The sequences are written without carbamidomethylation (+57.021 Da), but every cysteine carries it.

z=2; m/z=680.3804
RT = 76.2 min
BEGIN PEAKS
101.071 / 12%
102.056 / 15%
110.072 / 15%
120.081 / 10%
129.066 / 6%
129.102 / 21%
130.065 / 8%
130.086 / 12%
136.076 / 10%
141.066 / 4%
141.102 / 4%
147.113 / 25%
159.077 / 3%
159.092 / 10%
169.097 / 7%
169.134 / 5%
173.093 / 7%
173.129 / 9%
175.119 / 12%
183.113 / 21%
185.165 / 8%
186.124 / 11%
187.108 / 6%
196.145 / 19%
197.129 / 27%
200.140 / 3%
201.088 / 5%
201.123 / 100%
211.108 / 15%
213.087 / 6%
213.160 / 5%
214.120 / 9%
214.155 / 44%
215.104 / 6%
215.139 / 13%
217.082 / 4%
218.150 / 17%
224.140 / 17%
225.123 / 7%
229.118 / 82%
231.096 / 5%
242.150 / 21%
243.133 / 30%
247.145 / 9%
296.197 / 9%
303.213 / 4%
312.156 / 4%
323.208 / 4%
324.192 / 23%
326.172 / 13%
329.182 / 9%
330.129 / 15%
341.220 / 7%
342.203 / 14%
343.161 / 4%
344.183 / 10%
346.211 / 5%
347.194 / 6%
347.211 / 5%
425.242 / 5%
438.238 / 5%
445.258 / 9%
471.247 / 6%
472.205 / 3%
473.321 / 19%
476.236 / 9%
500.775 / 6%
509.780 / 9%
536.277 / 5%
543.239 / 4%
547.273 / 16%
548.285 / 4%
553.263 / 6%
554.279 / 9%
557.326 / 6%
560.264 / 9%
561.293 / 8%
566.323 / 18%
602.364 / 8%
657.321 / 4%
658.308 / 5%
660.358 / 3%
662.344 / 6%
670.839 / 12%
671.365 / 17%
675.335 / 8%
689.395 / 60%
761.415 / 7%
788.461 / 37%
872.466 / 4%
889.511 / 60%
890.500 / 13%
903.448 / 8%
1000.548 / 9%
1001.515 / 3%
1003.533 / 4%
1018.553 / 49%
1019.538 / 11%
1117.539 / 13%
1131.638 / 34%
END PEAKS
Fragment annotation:
147.11  y1
303.21  y2
473.32  y4
602.36  y5
689.40  y6
788.46  y7
889.51  y8
445.26  y8 2+
1018.55  y9
509.78  y9 2+
1131.64  y10
566.32  y10 2+
229.12  b2
342.20  b3
471.25  b4
671.37  b6
129.10  y1-H2O
130.09  y1-NH3
1000.55  y9-H2O
500.78  y9-H2O 2+
211.11  b2-H2O
324.19  b3-H2O
554.28  b5-H2O
102.06  a1
201.12  a2
169.10  internal-VS-H2O
185.17  internal-VL-CO
187.11  internal-VS
213.09  internal-ET-H2O
213.16  internal-VL
215.14  internal-LE-CO
217.08  internal-SE
225.12  internal-LE-H2O
231.10  internal-ET
243.13  internal-LE
326.17  internal-LET-H2O
344.18  internal-LET
Suggested sequence: EVLETVSEGLRK
Probability: 0.99
Molecular formula: C58H102N16O21; Monoisotopic mass: 1358.7405 Da; Mass error: +4.2 ppm; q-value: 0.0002; Stretches of unproven order: E1-V2, G9-L10
Probably co-isolated: QLVDDLQAEEAK, 2+, precursor 679.84. Ions: y2 218.15, b2 242.15, b3 341.22, y3 347.19, y4 476.24, y5 547.27, y6 675.34, y8 903.45, y10 1117.54

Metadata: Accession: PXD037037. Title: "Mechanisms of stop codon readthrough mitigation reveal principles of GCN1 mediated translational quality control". The study's record names Caenorhabditis elegans and Homo sapiens. Worm lysates were used for GFP-Trap or UV-crosslinked biotinylated-probe mRNA pull-down. Bound proteins were digested on-bead with the iST kit (trypsin) and measured label-free on a Q Exactive HF. Digested with trypsin. For these measurements the instrument was Q Exactive HF and fragmentation was done by HCD.